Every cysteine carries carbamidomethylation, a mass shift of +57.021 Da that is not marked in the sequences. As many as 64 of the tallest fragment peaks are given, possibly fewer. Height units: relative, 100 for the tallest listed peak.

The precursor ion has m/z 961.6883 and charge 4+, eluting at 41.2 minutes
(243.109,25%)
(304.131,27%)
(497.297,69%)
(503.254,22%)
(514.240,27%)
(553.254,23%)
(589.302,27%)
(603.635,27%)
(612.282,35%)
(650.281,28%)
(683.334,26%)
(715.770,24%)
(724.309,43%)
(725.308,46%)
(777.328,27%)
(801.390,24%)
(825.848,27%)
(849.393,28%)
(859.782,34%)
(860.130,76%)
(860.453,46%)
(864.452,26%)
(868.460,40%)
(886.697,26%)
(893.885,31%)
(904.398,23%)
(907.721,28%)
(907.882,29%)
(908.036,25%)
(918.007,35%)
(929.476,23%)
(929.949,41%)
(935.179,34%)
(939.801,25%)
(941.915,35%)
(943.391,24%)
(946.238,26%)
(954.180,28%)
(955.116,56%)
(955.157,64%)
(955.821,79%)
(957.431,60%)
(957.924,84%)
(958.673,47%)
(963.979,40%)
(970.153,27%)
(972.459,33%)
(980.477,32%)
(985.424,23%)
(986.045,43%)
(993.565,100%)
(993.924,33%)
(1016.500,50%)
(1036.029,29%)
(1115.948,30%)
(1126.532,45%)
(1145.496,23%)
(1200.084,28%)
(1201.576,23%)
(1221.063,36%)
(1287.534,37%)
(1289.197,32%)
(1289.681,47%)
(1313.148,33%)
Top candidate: AKPEEQGAGDQGMM(ox)FGYATNETENFMPLALDLSHK
Match confidence: 50%
Other candidates: AKPEEQGAGDQGM(ox)MFGYATNETENFMPLALDLSHK (10%)
The peaks do not settle the modification site.
Peak labels, assuming the first:
y(9) 993.565
y(9)(2+) 497.297
precursor-NH3(4+) 957.431
y(16)(2+) 929.949
y(17)(2+) 980.477
b(13)(2+) 650.281
b(16)(2+) 825.848
b(6) 683.334

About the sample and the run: The sample was taken from Flavobacterium sp. F52. Whole-cell proteomics of Flavobacterium strains grown on xyloglucan versus glucose as sole carbon source to identify the machinery for xyloglucan utilisation. Triplicate cultures were compared by label-free quantification, revealing an induced polysaccharide utilisation locus (XyGUL). Experimental condition: strain: DSM2064 (UW101); material: whole cells; medium: minimal A medium with xyloglucan. Digestion protease: trypsin. The instrument used was Orbitrap Fusion.